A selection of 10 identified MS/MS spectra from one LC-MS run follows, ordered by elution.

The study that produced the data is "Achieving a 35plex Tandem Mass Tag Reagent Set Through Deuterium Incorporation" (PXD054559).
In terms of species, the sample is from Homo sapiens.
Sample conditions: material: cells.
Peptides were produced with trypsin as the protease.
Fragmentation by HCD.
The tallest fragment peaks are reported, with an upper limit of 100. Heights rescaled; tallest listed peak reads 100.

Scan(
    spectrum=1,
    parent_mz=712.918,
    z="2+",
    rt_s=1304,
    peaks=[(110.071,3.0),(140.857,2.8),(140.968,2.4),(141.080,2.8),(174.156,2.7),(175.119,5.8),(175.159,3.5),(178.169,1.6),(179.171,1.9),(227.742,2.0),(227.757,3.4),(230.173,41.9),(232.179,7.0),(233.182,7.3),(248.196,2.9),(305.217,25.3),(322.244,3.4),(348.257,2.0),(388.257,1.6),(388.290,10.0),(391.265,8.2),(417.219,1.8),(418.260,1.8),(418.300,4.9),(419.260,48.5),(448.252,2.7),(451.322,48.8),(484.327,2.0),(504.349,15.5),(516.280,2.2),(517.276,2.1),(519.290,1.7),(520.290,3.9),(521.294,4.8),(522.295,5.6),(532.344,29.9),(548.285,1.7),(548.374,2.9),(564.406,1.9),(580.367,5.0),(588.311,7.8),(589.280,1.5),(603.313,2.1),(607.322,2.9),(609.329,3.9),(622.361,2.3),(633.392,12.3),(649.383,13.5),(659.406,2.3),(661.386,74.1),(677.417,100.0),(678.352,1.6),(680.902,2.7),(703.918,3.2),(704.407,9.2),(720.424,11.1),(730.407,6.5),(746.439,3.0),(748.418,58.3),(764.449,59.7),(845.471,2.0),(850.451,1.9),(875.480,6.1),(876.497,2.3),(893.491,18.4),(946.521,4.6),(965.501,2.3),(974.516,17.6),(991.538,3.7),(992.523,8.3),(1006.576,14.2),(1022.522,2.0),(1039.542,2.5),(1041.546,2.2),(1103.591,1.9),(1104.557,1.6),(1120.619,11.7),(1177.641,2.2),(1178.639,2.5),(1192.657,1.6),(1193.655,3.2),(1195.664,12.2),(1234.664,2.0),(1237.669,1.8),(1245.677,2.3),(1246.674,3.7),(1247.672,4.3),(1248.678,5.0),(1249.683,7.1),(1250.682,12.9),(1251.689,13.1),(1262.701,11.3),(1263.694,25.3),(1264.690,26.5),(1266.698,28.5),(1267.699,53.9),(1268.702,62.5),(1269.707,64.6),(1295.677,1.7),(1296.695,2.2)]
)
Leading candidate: [TMTpro]-NLESPEK[TMTpro] (prob. 99%)
Calculated monoisotopic mass: 1423.8168 Da | Bonds covered: 6 of 6 | From protein: Rab proteins geranylgeranyltransferase component A 2 (CHML, P26374) | Observed mass: 1423.821 Da | Order not shown by the fragments: none
Fragment annotation: 451.322 = y1, 580.367 = y2, 677.417 = y3, 764.449 = y4, 893.491 = y5, 1006.576 = y6, 419.260 = b1, 532.344 = b2, 661.386 = b3, 748.418 = b4, 845.471 = b5, 974.516 = b6, 659.406 = y3-18, 746.439 = y4-18, 875.480 = y5-18, 730.407 = b4-18, 391.265 = a1, 504.349 = a2, 633.392 = a3, 720.424 = a4, 946.521 = a6, 703.918 = precursor-18^2+, 704.407 = precursor-17^2+, 305.217 = tag ion

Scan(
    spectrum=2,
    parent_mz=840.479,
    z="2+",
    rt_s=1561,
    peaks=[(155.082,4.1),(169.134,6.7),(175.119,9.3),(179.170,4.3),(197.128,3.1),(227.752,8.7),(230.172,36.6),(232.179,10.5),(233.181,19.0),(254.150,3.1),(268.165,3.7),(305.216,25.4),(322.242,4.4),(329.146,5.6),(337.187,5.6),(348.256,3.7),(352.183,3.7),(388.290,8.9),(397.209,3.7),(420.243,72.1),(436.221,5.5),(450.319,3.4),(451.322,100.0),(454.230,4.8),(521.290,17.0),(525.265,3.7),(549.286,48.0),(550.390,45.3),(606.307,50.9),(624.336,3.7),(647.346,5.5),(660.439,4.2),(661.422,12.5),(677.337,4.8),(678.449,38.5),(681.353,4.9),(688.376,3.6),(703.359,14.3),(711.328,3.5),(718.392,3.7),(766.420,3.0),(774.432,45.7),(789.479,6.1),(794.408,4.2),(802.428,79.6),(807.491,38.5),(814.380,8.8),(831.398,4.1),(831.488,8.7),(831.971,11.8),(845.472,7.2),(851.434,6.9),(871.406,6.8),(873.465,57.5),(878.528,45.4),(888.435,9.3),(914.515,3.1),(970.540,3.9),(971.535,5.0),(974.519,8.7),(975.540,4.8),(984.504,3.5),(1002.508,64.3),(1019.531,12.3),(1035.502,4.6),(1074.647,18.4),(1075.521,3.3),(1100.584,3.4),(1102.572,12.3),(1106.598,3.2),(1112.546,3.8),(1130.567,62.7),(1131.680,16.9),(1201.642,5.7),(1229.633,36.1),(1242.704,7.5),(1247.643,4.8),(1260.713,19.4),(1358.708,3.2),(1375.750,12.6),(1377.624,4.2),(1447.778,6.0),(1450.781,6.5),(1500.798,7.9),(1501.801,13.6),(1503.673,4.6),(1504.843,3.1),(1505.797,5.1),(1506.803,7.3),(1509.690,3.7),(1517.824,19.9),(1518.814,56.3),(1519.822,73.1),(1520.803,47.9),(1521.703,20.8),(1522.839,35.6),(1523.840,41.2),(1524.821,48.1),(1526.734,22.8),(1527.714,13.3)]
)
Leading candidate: [TMTpro]-DEGPVAEQVK[TMTpro] (prob. 99%)
Calculated monoisotopic mass: 1678.9387 Da | Bonds covered: 9 of 9 | From protein: Ataxin-2-like protein (ATXN2L, Q8WWM7) | Observed mass: 1678.943 Da | Order not shown by the fragments: none
Fragment annotation: 451.322 = y1, 550.390 = y2, 678.449 = y3, 807.491 = y4, 878.528 = y5, 1074.647 = y7, 1131.680 = y8, 1260.713 = y9, 420.243 = b1, 549.286 = b2, 606.307 = b3, 703.359 = b4, 802.428 = b5, 873.465 = b6, 1002.508 = b7, 1130.567 = b8, 1229.633 = b9, 660.439 = y3-18, 661.422 = y3-17, 789.479 = y4-18, 1242.704 = y9-18, 984.504 = b7-18, 1112.546 = b8-18, 521.290 = a2, 774.432 = a5, 845.472 = a6, 974.519 = a7, 1102.572 = a8, 1201.642 = a9, 831.971 = precursor-17^2+, 155.082 = GP internal, 169.134 = PV-28 internal, 197.128 = PV internal, 254.150 = GPV internal, 268.165 = PVA internal, 329.146 = AEQ internal, 397.209 = PVAE internal, 525.265 = PVAEQ internal, 624.336 = PVAEQV internal, 305.216 = tag ion

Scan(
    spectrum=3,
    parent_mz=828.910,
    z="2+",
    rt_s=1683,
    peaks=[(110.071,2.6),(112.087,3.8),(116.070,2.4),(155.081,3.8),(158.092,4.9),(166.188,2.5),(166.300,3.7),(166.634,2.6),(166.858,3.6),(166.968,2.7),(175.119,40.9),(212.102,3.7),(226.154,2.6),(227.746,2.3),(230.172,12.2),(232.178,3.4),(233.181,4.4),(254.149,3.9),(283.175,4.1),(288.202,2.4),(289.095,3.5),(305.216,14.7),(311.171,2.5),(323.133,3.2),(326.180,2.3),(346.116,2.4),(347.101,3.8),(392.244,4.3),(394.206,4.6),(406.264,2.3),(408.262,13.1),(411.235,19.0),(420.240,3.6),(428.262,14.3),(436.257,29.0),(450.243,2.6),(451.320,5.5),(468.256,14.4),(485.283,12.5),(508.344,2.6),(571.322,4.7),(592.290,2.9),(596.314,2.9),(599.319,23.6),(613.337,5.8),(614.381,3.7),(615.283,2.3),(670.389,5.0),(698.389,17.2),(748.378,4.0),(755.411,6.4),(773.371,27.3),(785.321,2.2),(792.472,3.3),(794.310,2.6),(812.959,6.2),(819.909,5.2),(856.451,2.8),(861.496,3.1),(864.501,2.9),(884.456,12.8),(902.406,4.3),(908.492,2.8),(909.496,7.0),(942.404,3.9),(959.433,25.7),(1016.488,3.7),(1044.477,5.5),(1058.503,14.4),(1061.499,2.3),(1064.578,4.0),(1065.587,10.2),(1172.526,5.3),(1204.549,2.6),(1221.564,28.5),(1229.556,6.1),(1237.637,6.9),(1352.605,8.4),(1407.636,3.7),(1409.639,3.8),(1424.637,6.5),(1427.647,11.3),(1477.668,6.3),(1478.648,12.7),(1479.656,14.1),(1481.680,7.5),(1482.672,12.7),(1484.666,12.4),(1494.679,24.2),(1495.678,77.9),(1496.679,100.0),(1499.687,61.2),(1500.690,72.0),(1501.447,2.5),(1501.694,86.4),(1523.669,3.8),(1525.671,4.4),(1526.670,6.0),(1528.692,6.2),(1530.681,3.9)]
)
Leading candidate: [TMTpro]-MYVGEC[Carbamidomethyl]QGPGVR (prob. 99%)
Calculated monoisotopic mass: 1655.8084 Da | Bonds covered: 9 of 11 | From protein: Rab3 GTPase-activating protein catalytic subunit (RAB3GAP1, Q15042) | Observed mass: 1655.805 Da | Order not shown by the fragments: P9-V11
Fragment annotation: 175.119 = y1, 428.262 = y4, 485.283 = y5, 613.337 = y6, 773.371 = y7, 902.406 = y8, 959.433 = y9, 1058.503 = y10, 1221.564 = y11, 436.257 = b1, 599.319 = b2, 698.389 = b3, 755.411 = b4, 884.456 = b5, 1044.477 = b6, 1172.526 = b7, 1229.556 = b8, 158.092 = y1-17, 411.235 = y4-17, 468.256 = y5-17, 596.314 = y6-17, 942.404 = y9-17, 1204.549 = y11-17, 408.262 = a1, 571.322 = a2, 670.389 = a3, 856.451 = a5, 1016.488 = a6, 819.909 = precursor-18^2+, 212.102 = GPG internal, 254.149 = PGV internal, 311.171 = GPGV internal, 346.116 = C[Carbamidomethyl]QG internal, 347.101 = GEC[Carbamidomethyl] internal, 112.087 = Imm-R-17, 305.216 = tag ion

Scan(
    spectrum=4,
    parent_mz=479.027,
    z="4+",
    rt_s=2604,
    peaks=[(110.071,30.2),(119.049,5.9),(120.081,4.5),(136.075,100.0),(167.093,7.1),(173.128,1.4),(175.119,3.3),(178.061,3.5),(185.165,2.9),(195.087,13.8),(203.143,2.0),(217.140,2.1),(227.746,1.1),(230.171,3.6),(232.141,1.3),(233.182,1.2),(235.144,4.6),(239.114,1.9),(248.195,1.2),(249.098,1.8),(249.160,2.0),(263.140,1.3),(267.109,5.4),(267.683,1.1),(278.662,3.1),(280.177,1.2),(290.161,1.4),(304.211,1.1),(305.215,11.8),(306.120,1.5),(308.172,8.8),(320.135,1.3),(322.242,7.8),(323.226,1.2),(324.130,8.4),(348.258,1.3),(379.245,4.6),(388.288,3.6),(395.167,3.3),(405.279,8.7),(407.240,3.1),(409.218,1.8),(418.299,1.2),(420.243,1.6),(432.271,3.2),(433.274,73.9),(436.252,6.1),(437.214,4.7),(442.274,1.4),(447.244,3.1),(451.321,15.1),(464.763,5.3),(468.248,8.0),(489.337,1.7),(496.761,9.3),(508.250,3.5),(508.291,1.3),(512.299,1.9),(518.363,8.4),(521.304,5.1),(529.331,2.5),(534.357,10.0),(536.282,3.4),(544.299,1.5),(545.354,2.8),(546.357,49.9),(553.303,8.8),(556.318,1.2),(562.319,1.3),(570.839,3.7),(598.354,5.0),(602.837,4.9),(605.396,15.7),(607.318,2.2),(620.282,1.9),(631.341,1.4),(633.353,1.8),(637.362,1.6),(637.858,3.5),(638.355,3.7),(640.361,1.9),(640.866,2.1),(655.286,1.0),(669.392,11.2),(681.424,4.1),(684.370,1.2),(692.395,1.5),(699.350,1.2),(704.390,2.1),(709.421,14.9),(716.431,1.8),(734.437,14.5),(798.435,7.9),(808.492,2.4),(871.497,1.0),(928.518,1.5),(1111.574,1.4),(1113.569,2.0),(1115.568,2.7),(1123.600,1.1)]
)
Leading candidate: [TMTpro]-QLYVLGHEAM[Oxidation]K[TMTpro] (prob. 99%)
Calculated monoisotopic mass: 1912.0737 Da | Bonds covered: 10 of 10 | From protein: Ubiquitin-like modifier-activating enzyme 1 (UBA1, P22314) | Observed mass: 1912.079 Da | Order not shown by the fragments: none
Fragment annotation: 451.321 = y1, 598.354 = y2, 669.392 = y3, 798.435 = y4, 468.248 = y5^2+, 496.761 = y6^2+, 553.303 = y7^2+, 602.837 = y8^2+, 684.370 = y9^2+, 433.274 = b1, 546.357 = b2, 709.421 = b3, 808.492 = b4, 534.357 = y2-64, 605.396 = y3-64, 734.437 = y4-64, 871.497 = y5-64, 436.252 = y5-64^2+, 928.518 = y6-64, 464.763 = y6-64^2+, 521.304 = y7-64^2+, 544.299 = y7-18^2+, 570.839 = y8-64^2+, 529.331 = b2-17, 692.395 = b3-17, 405.279 = a1, 518.363 = a2, 681.424 = a3, 167.093 = GH-28 internal, 195.087 = GH internal, 235.144 = YV-28 internal, 239.114 = HE-28 internal, 249.098 = HE-18 internal, 263.140 = YV internal, 267.109 = HE internal, 306.120 = GHE-18 internal, 308.172 = LGH internal, 324.130 = GHE internal, 395.167 = GHEA internal, 407.240 = VLGH internal, 437.214 = LGHE internal, 110.071 = Imm-H, 136.075 = Imm-Y, 305.215 = tag ion

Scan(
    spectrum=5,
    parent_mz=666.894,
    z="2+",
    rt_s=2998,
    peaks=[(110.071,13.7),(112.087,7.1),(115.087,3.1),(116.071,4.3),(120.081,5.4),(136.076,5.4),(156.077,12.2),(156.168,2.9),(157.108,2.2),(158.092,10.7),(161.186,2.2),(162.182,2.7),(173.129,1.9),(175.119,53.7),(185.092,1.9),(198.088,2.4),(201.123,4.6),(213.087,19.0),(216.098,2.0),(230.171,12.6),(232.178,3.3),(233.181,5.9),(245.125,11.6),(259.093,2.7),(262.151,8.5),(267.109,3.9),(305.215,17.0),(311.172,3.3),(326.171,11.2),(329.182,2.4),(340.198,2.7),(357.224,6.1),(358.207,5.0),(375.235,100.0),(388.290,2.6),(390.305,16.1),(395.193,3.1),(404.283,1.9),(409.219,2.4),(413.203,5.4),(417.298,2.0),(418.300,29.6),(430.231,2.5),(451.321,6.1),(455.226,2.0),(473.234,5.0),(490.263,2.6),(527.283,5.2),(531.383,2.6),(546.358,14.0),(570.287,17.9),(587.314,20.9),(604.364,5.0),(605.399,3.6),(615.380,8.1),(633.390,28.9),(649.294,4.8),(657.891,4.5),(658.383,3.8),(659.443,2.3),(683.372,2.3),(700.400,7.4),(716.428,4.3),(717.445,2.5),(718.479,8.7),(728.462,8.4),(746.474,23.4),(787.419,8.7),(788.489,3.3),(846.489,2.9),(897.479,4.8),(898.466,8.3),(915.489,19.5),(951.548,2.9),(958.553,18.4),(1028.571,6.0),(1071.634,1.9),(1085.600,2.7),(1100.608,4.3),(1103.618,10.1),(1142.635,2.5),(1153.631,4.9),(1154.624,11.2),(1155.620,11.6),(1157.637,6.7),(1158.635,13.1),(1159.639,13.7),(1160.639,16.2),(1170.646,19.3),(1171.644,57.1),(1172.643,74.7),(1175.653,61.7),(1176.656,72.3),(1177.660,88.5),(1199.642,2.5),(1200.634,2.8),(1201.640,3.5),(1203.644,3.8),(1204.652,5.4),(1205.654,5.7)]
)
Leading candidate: [TMTpro]-IQSLPDLSR (prob. 99%)
Calculated monoisotopic mass: 1331.7734 Da | Bonds covered: 8 of 8 | From protein: Regulation of nuclear pre-mRNA domain-containing protein 1A (RPRD1A, Q96P16) | Observed mass: 1331.773 Da | Order not shown by the fragments: none
Fragment annotation: 175.119 = y1, 262.151 = y2, 375.235 = y3, 490.263 = y4, 587.314 = y5, 700.400 = y6, 915.489 = y8, 418.300 = b1, 546.358 = b2, 633.390 = b3, 746.474 = b4, 958.553 = b6, 1071.634 = b7, 157.108 = y1-18, 158.092 = y1-17, 245.125 = y2-17, 357.224 = y3-18, 358.207 = y3-17, 473.234 = y4-17, 570.287 = y5-17, 683.372 = y6-17, 897.479 = y8-18, 898.466 = y8-17, 615.380 = b3-18, 728.462 = b4-18, 390.305 = a1, 605.399 = a3, 718.479 = a4, 657.891 = precursor-18^2+, 658.383 = precursor-17^2+, 311.172 = QSL-18 internal, 326.171 = LPD internal, 329.182 = QSL internal, 413.203 = SLPD internal, 112.087 = Imm-R-17, 305.215 = tag ion

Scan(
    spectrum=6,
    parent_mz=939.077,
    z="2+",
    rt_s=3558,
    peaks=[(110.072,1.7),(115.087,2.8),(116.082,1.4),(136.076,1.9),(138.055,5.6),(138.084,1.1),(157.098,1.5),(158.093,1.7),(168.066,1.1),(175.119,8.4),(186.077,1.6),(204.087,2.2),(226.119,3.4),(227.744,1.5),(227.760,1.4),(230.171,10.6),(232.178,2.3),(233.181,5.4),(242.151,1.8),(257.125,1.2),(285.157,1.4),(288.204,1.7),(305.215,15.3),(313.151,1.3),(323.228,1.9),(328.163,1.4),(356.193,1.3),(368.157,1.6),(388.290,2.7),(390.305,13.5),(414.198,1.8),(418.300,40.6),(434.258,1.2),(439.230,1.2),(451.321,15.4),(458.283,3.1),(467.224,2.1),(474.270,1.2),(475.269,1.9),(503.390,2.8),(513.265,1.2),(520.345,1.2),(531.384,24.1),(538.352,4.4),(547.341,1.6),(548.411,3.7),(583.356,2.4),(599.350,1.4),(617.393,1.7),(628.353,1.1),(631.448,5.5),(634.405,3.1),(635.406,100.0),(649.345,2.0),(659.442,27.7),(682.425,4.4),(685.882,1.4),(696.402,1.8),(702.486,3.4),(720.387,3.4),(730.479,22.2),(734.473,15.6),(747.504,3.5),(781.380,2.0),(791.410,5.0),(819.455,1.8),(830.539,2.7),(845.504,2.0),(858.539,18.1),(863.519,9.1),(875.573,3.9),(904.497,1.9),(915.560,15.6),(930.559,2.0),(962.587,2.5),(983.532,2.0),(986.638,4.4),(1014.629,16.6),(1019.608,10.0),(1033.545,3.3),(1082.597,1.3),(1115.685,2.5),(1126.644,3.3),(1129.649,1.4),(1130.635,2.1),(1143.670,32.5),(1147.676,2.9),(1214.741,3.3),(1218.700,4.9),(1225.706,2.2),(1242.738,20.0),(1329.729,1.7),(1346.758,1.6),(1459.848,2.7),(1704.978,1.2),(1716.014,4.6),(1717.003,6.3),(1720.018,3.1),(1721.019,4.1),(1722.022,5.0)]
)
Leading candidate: [TMTpro]-LLQAQGVEVPSK[TMTpro] (prob. 99%)
Calculated monoisotopic mass: 1876.1279 Da | Bonds covered: 11 of 11 | From protein: Eukaryotic translation initiation factor 5B (EIF5B, O60841) | Observed mass: 1876.139 Da | Order not shown by the fragments: none
Fragment annotation: 451.321 = y1, 538.352 = y2, 635.406 = y3, 734.473 = y4, 863.519 = y5, 962.587 = y6, 1019.608 = y7, 1147.676 = y8, 1218.700 = y9, 1346.758 = y10, 1459.848 = y11, 418.300 = b1, 531.384 = b2, 659.442 = b3, 730.479 = b4, 858.539 = b5, 915.560 = b6, 1014.629 = b7, 1143.670 = b8, 1242.738 = b9, 520.345 = y2-18, 617.393 = y3-18, 845.504 = y5-18, 1129.649 = y8-18, 1130.635 = y8-17, 1329.729 = y10-17, 1126.644 = b8-17, 1225.706 = b9-17, 390.305 = a1, 503.390 = a2, 631.448 = a3, 702.486 = a4, 830.539 = a5, 986.638 = a7, 1214.741 = a9, 930.559 = precursor-17^2+, 157.098 = GV internal, 242.151 = LQ internal, 257.125 = AQG internal, 285.157 = QGV internal, 328.163 = QAQ internal, 356.193 = AQGV internal, 414.198 = QGVE internal, 305.215 = tag ion

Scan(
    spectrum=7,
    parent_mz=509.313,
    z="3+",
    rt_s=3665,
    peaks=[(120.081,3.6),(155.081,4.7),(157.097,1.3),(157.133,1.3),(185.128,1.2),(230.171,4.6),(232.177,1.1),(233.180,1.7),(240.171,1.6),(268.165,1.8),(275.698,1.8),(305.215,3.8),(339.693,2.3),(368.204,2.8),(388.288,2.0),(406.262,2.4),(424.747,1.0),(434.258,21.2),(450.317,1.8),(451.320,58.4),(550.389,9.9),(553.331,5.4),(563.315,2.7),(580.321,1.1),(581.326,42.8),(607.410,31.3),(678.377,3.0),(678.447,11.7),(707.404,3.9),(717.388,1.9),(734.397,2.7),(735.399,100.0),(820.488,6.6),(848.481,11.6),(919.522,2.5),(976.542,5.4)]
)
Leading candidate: [TMTpro]-EFPGLAGVK[TMTpro] (prob. 99%)
Calculated monoisotopic mass: 1524.9161 Da | Bonds covered: 8 of 8 | From protein: Thioredoxin domain-containing protein 5 (TXNDC5, Q8NBS9) | Observed mass: 1524.917 Da | Order not shown by the fragments: none
Fragment annotation: 451.320 = y1, 550.389 = y2, 275.698 = y2^2+, 607.410 = y3, 678.447 = y4, 434.258 = b1, 581.326 = b2, 678.377 = b3, 735.399 = b4, 848.481 = b5, 919.522 = b6, 976.542 = b7, 563.315 = b2-18, 717.388 = b4-18, 406.262 = a1, 553.331 = a2, 707.404 = a4, 820.488 = a5, 155.081 = PG internal, 157.097 = GV internal, 157.133 = LA-28 internal, 185.128 = LA internal, 268.165 = PGL internal, 120.081 = Imm-F, 305.215 = tag ion

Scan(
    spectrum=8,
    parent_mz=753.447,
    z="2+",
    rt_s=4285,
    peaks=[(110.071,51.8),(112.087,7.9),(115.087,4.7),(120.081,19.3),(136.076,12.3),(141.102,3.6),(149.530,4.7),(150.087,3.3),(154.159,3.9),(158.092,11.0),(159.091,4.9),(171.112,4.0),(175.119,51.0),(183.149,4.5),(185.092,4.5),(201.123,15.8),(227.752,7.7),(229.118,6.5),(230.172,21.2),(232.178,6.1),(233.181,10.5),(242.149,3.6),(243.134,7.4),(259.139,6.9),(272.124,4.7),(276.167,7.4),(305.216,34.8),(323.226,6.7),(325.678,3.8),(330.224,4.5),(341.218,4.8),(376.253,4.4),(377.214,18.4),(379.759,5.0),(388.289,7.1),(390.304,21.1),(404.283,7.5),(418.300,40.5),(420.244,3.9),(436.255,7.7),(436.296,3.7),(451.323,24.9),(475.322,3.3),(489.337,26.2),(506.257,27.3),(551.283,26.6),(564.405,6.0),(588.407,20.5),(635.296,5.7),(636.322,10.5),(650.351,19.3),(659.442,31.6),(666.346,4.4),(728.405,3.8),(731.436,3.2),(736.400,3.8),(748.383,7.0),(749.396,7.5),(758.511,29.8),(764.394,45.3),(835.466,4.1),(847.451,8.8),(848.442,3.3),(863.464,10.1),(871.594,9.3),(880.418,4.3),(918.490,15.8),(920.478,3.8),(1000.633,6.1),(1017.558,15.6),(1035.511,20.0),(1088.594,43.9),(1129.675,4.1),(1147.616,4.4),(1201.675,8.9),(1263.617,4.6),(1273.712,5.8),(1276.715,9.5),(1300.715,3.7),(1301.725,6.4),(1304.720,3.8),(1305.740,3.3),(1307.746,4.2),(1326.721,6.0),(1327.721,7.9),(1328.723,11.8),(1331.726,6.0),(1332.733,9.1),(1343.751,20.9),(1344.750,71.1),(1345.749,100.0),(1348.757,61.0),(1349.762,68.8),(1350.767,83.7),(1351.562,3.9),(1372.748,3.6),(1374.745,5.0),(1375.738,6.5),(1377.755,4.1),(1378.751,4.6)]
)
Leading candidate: [TMTpro]-IAVAVLEETTR (prob. 99%)
Calculated monoisotopic mass: 1504.8785 Da | Bonds covered: 10 of 10 | Observed mass: 1504.879 Da | Order not shown by the fragments: none
Fragment annotation: 175.119 = y1, 276.167 = y2, 377.214 = y3, 506.257 = y4, 635.296 = y5, 748.383 = y6, 847.451 = y7, 918.490 = y8, 1017.558 = y9, 1088.594 = y10, 418.300 = b1, 489.337 = b2, 588.407 = b3, 659.442 = b4, 758.511 = b5, 871.594 = b6, 1000.633 = b7, 1129.675 = b8, 158.092 = y1-17, 259.139 = y2-17, 390.304 = a1, 242.149 = AVA internal, 341.218 = AVAV internal, 112.087 = Imm-R-17, 305.216 = tag ion

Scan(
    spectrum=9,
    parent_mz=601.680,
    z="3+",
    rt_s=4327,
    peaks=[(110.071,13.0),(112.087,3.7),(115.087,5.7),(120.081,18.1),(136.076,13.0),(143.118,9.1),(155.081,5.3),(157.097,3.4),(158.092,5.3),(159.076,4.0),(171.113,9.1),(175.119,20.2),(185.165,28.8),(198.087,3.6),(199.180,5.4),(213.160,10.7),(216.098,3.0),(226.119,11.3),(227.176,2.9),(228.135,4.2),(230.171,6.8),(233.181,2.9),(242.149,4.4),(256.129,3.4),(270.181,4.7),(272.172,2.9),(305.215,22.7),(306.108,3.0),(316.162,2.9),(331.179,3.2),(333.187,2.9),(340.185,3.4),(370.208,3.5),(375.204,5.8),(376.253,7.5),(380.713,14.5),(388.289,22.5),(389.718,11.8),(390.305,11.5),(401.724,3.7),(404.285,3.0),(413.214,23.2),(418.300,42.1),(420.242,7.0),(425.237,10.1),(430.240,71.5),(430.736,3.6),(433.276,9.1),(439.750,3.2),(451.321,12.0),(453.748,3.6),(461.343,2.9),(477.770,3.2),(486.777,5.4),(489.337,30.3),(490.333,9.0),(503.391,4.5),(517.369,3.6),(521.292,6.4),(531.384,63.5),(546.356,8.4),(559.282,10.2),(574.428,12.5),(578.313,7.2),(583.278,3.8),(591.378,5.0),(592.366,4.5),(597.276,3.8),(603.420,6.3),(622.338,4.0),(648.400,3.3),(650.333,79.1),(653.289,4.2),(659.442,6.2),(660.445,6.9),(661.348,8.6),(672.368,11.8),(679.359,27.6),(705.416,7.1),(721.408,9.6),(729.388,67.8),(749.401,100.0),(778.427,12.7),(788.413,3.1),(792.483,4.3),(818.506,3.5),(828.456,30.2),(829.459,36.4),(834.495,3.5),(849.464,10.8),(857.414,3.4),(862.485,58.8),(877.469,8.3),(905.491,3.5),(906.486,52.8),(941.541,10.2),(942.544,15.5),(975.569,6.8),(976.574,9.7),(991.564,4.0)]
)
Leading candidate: [TMTpro]-DTEVLLVGLEPGTR (prob. 99%)
Calculated monoisotopic mass: 1802.0110 Da | Bonds covered: 12 of 13 | From protein: Receptor-type tyrosine-protein phosphatase eta (PTPRJ, Q12913) | Observed mass: 1802.018 Da | Order not shown by the fragments: G12-T13
Fragment annotation: 175.119 = y1, 333.187 = y3, 430.240 = y4, 559.282 = y5, 672.368 = y6, 729.388 = y7, 828.456 = y8, 941.541 = y9, 420.242 = b1, 521.292 = b2, 650.333 = b3, 749.401 = b4, 862.485 = b5, 975.569 = b6, 158.092 = y1-17, 316.162 = y3-17, 413.214 = y4-17, 622.338 = a3, 721.408 = a4, 834.495 = a5, 256.129 = PGT internal, 270.181 = LVG internal, 340.185 = LEP internal, 112.087 = Imm-R-17, 305.215 = tag ion

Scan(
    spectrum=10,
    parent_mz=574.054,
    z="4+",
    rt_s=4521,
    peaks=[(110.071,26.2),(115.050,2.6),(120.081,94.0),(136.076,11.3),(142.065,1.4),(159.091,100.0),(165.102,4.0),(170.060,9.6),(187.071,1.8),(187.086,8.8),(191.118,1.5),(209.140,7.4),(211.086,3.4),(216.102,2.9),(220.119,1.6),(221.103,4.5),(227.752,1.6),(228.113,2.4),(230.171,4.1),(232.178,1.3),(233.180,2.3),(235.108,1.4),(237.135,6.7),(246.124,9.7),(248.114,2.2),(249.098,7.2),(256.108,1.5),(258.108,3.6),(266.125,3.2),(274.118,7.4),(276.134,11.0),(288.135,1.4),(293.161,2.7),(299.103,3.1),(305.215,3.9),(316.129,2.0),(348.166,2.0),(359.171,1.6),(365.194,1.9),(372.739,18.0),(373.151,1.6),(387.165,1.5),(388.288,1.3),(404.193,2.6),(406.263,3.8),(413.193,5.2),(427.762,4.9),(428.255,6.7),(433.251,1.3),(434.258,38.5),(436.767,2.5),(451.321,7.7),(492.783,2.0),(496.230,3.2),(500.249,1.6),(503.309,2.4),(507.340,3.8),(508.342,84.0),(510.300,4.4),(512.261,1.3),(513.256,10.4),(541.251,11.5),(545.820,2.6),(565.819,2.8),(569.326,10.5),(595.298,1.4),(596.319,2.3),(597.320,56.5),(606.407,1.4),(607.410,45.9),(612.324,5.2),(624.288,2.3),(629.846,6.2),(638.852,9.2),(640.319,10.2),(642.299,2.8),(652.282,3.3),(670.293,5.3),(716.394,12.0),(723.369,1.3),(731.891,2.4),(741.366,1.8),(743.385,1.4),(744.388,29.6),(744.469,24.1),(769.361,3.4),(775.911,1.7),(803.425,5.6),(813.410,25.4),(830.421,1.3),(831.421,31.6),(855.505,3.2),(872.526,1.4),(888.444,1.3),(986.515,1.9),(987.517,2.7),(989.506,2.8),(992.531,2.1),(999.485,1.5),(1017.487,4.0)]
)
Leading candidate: [TMTpro]-EYFSWEGAFQHVGK[TMTpro] (prob. 99%)
Calculated monoisotopic mass: 2292.1824 Da | Bonds covered: 12 of 13 | From protein: Elongation factor 1-gamma (EEF1G, P26641) | Observed mass: 2292.187 Da | Order not shown by the fragments: E6-G7
Fragment annotation: 451.321 = y1, 508.342 = y2, 607.410 = y3, 744.469 = y4, 372.739 = y4^2+, 872.526 = y5, 436.767 = y5^2+, 510.300 = y6^2+, 545.820 = y7^2+, 638.852 = y9^2+, 731.891 = y10^2+, 434.258 = b1, 597.320 = b2, 744.388 = b3, 831.421 = b4, 855.505 = y5-17, 428.255 = y5-17^2+, 565.819 = y8-17^2+, 629.846 = y9-18^2+, 813.410 = b4-18, 999.485 = b5-18, 406.263 = a1, 569.326 = a2, 716.394 = a3, 803.425 = a4, 187.071 = EG internal, 209.140 = HV-28 internal, 235.108 = FS internal, 237.135 = HV internal, 246.124 = SW-28 internal, 256.108 = SW-18 internal, 258.108 = EGA internal, 266.125 = QH internal, 274.118 = SW internal, 276.134 = FQ internal, 288.135 = WE-28 internal, 316.129 = WE internal, 365.194 = QHV internal, 373.151 = WEG internal, 404.193 = GAFQ internal, 413.193 = FQH internal, 512.261 = FQHV internal, 110.071 = Imm-H, 120.081 = Imm-F, 136.076 = Imm-Y, 159.091 = Imm-W, 305.215 = tag ion